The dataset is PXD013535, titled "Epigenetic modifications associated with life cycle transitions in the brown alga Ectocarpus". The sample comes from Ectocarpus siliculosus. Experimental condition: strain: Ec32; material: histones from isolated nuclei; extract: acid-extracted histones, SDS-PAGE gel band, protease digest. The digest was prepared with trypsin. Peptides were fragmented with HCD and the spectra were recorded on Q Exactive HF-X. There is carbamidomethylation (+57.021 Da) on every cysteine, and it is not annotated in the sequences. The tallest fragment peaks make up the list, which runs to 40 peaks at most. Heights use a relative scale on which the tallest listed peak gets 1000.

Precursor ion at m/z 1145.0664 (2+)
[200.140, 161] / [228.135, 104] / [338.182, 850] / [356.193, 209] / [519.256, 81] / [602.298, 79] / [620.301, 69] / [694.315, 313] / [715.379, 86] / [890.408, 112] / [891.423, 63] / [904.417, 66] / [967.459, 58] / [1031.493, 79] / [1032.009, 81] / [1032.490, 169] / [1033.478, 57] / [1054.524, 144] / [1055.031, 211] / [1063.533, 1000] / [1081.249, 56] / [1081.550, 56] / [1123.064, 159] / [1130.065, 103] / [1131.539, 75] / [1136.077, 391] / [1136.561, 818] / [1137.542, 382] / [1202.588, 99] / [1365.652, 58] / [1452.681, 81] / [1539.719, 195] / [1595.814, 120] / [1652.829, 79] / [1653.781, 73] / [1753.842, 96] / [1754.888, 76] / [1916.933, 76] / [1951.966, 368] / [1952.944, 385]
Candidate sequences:
  NIQYTISSYAVQARPSGDRY (prob. 0.90)
Mods: none
Formula: C100H153N29O33
Calculated monoisotopic mass: 2288.1186 Da
Cleavages seen: 7 of 19
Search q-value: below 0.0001
Source protein: Ribulose bisphosphate carboxylase small subunit (rbcS, P24395)
Residues: 120-139
Taxon: Ectocarpus siliculosus
Peak annotations:
a(2): 200.140
b(2): 228.135
y(2): 338.182
b(3): 356.193
b(4): 519.256
b(5)-18: 602.298
b(5): 620.301
y(6): 694.315
b(6)-18: 715.379
y(8)-17: 904.417
y(17)^2+: 967.459
y(18)^2+: 1031.493
y(9)-17: 1032.490
b(19)^2+: 1054.524
b(19)^2+ iso1: 1055.031
y(10)-17: 1131.539
precursor-17^2+: 1136.561
y(11)-17: 1202.588
y(12)-17: 1365.652
y(13)-17: 1452.681
y(14)-17: 1539.719
b(14): 1595.814
y(16)-17: 1753.842
y(17)-17: 1916.933
b(18): 1951.966